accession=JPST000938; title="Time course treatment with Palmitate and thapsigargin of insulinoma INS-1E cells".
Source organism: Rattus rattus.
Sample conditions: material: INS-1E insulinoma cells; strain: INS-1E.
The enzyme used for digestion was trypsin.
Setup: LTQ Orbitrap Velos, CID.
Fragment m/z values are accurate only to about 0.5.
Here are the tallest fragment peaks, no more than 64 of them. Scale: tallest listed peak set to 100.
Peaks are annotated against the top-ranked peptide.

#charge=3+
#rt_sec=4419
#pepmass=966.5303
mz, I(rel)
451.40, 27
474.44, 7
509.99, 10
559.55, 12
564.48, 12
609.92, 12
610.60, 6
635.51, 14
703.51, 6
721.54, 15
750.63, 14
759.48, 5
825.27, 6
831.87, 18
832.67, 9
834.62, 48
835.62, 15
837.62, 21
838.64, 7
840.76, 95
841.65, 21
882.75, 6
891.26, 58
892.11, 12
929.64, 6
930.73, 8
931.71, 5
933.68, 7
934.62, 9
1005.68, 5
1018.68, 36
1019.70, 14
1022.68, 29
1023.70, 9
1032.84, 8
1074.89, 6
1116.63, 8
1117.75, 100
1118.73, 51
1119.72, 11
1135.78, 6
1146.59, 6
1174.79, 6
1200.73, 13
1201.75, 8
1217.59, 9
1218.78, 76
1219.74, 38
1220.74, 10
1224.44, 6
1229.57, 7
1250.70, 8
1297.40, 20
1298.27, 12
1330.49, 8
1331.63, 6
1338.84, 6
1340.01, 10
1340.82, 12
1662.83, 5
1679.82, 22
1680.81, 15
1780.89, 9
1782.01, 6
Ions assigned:
- 451.40: y_1 +K[+304.2054]
- 564.48: y_2 +L
- 635.51: y_3 +A
- 750.63: y_4 +D
- 837.62: y_5 +S
- 1022.68: y_7 +AN
- 1135.78: y_8 +L
- 1250.70: y_9 +D
- 1679.82: y_13
- 840.76: y_13++
- 1780.89: y_14 +T
- 891.26: y_14++
- 1032.84: y_17++ +LAV
- 721.54: b_4
- 834.62: b_5 +I
- 474.44: b_6++ +L
- 1018.68: b_7 +A
- 509.99: b_7++
- 1117.75: b_8 +V
- 1218.78: b_9 +T
- 609.92: b_9++
- 1074.89: b_18++
- 933.68: y_6-H2O
- 934.62: y_6-NH3
- 1005.68: y_7-NH3
- 1662.83: y_13-NH3
- 703.51: b_4-H2O
- 1200.73: b_9-H2O
- 559.55: b_8++ or y_8-H2O++
- 835.62: b_5 isotope
- 838.64: y_5 isotope
- 1019.70: b_7 isotope
- 1023.70: y_7 isotope
- 1118.73: b_8 isotope
- 1201.75: b_9-H2O isotope
- 1219.74: b_9 isotope
- 1680.81: y_13 isotope
- 1782.01: y_14 isotope
Plausible peptides:
1) [+304.2054]-ESSLILAVTPANM[+15.9949]DLANSDALK[+304.2054] (confident)
Molecular formula: C111[13C]14H213N31[15N]2O42S
Mass error: +0.5 ppm
Matched intensity: 78%
Backbone bonds with an ion: 14 of 21
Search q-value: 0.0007
Protein match: Dynamin-2 (Dnm2, P39052)
Position in protein: 167-188
Measured neutral mass: 2896.569 Da
Order taken from the database: E1-L4, P10-M13, A16-N17